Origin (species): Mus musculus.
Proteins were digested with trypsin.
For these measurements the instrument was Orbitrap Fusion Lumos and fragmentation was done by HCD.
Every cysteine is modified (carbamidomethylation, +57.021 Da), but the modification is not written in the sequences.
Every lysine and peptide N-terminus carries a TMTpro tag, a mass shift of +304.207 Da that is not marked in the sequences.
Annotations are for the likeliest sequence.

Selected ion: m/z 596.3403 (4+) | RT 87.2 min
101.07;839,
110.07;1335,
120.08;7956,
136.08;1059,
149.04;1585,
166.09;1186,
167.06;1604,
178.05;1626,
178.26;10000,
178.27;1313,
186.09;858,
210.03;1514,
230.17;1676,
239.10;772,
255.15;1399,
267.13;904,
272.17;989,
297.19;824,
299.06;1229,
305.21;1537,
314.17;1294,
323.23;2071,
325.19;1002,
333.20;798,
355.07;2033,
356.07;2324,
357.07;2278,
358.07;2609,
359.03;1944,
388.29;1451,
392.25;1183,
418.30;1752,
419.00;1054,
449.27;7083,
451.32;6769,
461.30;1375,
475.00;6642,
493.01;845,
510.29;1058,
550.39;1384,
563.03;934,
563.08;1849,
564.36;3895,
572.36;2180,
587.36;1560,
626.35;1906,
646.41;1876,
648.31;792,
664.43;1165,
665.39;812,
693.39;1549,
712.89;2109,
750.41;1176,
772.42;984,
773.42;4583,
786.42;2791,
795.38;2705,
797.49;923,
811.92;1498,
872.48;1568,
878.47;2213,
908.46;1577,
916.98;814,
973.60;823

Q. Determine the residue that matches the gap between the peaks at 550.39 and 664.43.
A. It works out to 114.04, which fits asparagine (N) (residue mass 114.04).

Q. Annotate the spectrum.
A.
451.32 → y1
550.39 → y2
664.43 → y3
418.30 → b1
646.41 → b3
712.89 → b10(2+)
786.42 → b11(2+)
916.98 → b13(2+)
908.46 → b13-NH3(2+)
101.07 → Imm-Q
110.07 → Imm-H
120.08 → Imm-F
305.21 → intact tag

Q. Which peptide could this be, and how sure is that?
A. ILDTPLQHSDFFNVK (confidence 0.99)

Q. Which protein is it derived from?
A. Small ribosomal subunit protein uS2m (Mrps2, Q924T2), residues 59 to 73.

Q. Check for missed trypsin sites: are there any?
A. No missed cleavages.

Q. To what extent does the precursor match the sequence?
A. The calculated m/z comes out at 596.3383, for an error of +3.4 ppm.